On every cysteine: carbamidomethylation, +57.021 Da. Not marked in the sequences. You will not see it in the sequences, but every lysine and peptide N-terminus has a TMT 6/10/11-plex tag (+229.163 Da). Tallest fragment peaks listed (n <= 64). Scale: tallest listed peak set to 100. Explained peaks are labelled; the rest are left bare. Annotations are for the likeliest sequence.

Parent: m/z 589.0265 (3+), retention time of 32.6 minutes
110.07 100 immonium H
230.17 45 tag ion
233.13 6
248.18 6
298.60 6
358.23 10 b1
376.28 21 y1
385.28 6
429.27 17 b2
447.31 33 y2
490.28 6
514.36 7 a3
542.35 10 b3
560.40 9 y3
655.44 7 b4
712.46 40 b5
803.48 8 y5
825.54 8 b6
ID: QAILGIHNEIAK
Reliability: near certain
Modifications: only the fixed ones
Mass error: -4.9 ppm
Share of listed intensity explained: 91%
Bonds covered: 10 of 11
Residues whose order the peaks leave open: N8-E9

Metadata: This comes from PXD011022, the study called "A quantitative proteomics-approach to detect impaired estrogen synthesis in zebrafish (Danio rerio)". Biological source: Danio rerio. Zebrafish were exposed for 21 days to the aromatase inhibitor fadrozole at 0, 0.1, 1 and 10 µg/L in a fish short-term reproduction assay to link aromatase inhibition with reproductive effects. Liver and gonad proteomes of each sex were quantified by TMT-6plex, with the dose groups and replicates pooled into one multiplexed run per tissue. Sample conditions: material: testis; time: 21 days exposure. Proteins were cut into peptides with trypsin. Measured on Q Exactive.